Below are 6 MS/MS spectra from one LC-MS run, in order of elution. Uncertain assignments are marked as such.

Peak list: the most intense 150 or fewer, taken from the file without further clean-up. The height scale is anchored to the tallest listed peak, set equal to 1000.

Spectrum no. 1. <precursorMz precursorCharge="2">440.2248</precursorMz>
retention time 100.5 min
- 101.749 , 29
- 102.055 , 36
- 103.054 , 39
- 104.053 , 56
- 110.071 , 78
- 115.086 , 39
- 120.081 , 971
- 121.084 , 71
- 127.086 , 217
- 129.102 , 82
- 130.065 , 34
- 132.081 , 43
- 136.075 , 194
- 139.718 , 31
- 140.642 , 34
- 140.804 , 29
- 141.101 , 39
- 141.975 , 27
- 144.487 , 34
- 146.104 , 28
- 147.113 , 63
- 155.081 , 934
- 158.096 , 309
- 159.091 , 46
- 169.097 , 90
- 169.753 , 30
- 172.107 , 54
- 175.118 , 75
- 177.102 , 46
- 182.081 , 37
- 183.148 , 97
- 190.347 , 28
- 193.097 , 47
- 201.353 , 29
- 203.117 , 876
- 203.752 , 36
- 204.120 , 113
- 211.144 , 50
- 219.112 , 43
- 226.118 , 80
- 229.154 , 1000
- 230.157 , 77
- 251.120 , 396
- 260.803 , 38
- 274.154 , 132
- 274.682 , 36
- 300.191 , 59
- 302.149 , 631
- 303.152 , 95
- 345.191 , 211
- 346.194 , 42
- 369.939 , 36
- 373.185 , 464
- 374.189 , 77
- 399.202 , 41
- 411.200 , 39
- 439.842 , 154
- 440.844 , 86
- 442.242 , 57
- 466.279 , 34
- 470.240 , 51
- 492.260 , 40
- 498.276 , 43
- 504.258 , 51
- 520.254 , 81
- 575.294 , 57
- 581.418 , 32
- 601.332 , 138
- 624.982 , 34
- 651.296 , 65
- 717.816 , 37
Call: no reliable match

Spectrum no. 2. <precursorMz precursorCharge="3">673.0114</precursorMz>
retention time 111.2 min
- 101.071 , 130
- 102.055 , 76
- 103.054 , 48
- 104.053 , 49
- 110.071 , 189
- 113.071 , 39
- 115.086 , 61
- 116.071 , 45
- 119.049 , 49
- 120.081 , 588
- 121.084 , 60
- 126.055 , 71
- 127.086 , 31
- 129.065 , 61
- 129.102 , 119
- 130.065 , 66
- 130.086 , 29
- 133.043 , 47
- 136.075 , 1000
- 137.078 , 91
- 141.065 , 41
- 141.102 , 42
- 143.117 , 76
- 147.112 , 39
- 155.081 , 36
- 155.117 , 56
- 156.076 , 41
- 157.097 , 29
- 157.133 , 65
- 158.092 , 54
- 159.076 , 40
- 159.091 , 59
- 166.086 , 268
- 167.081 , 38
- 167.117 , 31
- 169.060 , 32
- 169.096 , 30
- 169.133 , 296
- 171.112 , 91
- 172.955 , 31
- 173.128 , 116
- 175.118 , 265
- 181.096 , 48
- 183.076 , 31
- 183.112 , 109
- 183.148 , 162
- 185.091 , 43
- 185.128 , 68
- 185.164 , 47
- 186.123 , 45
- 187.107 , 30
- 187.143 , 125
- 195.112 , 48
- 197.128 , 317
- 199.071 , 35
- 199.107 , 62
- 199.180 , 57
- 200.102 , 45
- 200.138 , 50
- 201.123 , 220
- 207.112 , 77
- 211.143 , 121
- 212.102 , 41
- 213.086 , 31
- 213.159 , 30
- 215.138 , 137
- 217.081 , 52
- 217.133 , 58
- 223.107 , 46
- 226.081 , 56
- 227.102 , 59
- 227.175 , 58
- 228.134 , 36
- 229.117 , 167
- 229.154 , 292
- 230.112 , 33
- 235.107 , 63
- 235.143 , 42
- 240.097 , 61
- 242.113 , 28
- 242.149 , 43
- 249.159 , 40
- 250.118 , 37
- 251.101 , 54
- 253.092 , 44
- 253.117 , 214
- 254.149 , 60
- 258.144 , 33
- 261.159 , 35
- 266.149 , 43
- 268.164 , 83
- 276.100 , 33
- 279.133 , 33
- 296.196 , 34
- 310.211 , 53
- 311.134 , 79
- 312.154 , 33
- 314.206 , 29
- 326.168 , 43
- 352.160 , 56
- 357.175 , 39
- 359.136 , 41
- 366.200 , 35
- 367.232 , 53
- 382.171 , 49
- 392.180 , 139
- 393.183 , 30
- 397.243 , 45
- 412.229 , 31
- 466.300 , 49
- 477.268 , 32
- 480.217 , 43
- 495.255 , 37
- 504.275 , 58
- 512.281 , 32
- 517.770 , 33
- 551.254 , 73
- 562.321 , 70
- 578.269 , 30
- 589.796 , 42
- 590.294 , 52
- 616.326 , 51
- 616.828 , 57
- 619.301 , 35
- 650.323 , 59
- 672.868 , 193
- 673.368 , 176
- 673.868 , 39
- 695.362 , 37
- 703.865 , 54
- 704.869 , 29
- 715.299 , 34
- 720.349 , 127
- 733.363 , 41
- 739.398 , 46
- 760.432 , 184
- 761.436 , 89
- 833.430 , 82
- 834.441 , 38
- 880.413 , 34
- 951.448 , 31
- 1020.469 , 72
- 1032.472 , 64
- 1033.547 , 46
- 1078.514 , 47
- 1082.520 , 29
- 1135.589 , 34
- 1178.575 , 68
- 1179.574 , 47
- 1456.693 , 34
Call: not identified

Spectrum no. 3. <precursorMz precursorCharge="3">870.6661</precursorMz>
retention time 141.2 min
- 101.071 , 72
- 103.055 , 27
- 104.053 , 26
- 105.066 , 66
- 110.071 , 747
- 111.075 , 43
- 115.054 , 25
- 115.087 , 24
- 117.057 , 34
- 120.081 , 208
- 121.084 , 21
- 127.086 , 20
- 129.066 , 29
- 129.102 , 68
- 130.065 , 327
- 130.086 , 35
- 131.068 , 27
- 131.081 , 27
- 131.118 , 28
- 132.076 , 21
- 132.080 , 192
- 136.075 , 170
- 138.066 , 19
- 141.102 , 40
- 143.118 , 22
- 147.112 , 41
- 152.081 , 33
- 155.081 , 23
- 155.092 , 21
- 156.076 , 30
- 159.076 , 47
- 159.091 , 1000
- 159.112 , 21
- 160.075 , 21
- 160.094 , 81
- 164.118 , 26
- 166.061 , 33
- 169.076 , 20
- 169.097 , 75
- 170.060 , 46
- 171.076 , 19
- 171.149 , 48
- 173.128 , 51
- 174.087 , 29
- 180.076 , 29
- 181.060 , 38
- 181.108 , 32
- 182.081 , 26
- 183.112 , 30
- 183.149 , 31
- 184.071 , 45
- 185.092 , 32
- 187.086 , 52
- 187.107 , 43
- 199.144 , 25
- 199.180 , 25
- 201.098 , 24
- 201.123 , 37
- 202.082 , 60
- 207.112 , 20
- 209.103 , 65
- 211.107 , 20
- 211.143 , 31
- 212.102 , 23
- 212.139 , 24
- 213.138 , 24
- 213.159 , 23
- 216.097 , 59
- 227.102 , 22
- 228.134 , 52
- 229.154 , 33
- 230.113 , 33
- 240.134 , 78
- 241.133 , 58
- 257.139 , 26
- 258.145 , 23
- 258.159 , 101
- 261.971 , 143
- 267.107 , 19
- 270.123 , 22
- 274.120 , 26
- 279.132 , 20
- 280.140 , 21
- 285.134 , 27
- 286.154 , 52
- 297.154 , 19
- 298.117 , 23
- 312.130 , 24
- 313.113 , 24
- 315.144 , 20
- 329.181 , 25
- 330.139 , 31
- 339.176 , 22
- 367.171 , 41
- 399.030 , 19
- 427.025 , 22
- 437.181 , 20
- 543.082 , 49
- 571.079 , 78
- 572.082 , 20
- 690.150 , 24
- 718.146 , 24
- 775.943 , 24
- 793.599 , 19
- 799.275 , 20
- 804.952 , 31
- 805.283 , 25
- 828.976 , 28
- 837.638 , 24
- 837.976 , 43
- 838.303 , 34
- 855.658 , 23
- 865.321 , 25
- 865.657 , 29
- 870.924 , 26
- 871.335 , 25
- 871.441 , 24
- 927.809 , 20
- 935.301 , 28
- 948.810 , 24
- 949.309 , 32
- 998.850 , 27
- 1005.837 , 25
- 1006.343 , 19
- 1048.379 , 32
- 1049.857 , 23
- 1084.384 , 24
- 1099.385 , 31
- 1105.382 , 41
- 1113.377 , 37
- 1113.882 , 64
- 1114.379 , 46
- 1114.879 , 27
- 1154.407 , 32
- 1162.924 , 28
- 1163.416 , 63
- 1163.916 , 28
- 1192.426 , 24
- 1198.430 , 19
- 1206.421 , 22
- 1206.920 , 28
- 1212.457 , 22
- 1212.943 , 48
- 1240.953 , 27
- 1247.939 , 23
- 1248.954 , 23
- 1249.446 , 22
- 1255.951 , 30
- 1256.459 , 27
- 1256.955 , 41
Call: no confident match

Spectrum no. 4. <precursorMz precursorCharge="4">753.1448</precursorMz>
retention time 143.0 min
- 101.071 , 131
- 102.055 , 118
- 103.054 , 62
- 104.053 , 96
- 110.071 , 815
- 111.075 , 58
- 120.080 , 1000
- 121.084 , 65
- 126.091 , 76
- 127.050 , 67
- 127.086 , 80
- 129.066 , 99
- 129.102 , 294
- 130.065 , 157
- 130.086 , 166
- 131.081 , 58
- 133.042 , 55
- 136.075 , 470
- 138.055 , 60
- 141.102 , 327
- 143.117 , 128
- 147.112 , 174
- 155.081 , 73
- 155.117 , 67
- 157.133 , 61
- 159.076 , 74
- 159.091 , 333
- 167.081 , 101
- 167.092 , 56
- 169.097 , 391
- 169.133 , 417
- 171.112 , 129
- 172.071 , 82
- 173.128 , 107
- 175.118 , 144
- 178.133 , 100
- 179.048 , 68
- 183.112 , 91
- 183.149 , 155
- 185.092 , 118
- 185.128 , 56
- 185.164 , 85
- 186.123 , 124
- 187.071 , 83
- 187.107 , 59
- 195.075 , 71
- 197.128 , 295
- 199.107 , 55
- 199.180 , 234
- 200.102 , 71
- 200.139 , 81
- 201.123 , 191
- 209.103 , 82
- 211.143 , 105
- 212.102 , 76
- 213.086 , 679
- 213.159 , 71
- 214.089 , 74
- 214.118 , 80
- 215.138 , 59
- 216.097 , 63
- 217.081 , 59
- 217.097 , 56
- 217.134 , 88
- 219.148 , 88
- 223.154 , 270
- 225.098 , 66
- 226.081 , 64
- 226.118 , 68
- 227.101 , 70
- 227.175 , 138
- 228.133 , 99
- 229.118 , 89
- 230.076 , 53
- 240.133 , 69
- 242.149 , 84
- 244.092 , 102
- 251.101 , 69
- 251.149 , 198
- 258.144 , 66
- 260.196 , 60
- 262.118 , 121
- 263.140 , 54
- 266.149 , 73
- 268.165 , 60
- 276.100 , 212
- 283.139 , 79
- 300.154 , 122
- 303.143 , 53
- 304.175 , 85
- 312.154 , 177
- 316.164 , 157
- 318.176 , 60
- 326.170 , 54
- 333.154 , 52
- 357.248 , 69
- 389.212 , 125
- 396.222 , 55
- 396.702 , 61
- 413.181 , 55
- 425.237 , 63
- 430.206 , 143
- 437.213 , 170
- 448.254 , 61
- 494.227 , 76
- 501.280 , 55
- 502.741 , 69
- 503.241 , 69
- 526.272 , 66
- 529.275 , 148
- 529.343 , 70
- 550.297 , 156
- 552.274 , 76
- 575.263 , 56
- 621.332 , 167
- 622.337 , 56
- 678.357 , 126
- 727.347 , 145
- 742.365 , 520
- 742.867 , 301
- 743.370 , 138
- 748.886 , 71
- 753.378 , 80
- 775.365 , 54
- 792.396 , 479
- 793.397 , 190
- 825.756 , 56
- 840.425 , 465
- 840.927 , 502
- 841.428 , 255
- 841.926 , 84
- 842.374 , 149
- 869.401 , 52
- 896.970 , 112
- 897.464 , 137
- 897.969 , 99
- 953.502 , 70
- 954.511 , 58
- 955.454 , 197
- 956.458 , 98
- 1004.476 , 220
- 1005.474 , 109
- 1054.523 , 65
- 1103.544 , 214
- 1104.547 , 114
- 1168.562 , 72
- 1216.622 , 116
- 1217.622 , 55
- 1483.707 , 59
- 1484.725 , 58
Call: unidentified

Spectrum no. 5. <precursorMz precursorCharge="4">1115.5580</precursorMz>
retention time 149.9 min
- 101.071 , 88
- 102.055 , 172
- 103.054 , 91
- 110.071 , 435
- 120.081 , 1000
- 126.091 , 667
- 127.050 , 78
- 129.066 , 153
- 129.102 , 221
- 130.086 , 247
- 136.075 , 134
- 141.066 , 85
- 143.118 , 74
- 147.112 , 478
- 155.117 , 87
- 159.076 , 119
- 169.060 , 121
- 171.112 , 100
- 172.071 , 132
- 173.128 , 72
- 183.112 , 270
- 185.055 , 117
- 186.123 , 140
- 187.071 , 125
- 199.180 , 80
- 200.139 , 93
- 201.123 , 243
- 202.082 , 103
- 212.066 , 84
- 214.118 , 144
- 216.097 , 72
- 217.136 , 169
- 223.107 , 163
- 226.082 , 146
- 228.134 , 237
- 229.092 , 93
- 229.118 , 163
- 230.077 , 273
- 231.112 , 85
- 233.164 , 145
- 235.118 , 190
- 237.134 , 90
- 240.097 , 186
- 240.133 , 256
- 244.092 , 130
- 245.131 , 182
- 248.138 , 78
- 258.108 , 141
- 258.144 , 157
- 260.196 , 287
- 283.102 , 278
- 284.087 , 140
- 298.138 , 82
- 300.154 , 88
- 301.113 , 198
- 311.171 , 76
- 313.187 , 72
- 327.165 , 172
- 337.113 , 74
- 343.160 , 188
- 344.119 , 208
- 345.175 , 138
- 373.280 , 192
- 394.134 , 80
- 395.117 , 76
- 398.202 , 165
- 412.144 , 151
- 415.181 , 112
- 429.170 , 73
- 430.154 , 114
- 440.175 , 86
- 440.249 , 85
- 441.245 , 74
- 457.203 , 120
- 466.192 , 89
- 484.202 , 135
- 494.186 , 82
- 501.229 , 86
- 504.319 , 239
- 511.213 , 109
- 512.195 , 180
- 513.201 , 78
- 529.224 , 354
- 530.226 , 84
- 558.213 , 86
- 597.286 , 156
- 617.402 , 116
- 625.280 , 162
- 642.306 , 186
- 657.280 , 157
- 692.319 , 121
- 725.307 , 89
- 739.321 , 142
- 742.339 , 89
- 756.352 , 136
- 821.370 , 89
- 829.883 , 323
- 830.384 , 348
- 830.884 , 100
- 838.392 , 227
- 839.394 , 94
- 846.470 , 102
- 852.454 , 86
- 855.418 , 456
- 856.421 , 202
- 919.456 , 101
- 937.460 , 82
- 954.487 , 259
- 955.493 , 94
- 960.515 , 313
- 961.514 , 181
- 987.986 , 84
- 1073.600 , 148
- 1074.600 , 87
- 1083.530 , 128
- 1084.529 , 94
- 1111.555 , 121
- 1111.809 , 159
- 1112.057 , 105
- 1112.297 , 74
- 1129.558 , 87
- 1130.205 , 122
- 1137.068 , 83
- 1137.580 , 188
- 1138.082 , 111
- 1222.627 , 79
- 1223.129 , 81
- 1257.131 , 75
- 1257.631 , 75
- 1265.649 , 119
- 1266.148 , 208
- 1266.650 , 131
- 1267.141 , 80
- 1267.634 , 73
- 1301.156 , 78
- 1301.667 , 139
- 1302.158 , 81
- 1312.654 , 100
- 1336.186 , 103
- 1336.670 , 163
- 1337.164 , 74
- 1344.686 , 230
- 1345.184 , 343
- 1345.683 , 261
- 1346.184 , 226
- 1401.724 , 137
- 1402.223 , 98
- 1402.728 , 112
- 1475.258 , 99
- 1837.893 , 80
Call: unassigned

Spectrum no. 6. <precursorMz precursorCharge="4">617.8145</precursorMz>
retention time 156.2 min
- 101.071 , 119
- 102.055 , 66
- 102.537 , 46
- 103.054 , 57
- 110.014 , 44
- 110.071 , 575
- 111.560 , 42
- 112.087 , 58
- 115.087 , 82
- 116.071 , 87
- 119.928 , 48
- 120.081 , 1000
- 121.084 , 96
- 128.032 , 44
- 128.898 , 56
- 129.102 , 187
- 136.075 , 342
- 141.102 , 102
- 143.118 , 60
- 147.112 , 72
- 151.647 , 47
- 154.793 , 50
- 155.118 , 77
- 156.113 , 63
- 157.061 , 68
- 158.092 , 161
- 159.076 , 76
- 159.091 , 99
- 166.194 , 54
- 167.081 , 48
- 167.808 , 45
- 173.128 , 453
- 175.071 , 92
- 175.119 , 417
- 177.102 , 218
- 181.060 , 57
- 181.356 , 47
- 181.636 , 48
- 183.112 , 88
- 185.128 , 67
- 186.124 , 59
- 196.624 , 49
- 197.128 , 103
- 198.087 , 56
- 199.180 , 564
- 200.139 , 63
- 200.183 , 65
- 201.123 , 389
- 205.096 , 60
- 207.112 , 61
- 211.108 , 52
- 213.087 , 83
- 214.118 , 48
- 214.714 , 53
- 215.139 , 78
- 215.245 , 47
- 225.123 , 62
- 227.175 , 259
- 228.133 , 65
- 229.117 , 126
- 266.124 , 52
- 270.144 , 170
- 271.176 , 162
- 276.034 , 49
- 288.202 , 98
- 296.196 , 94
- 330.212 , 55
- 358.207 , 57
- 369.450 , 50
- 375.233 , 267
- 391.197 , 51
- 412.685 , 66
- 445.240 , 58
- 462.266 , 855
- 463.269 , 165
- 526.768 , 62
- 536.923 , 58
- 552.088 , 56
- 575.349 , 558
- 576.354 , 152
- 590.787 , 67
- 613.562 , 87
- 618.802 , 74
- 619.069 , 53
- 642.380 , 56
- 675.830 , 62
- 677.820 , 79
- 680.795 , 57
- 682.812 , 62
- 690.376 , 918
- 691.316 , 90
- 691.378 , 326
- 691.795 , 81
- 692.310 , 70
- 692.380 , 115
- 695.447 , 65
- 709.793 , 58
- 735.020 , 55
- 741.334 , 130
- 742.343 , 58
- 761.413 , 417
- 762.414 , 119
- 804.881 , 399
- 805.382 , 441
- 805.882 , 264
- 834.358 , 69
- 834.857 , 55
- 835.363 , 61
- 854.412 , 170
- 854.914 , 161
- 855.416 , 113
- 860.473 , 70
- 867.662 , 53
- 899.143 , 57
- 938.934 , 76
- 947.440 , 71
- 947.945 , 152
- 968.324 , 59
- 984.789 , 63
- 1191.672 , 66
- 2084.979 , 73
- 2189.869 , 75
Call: not identified

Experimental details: Organism of origin: Brugia malayi. The sample: material: microfilariae; time: microfilariae; treatment: PNGase F deglycosylation in 18O water; extract: total tryptic peptides (no enrichment). Enzymatic digestion was performed using trypsin. Setup: Q Exactive, HCD.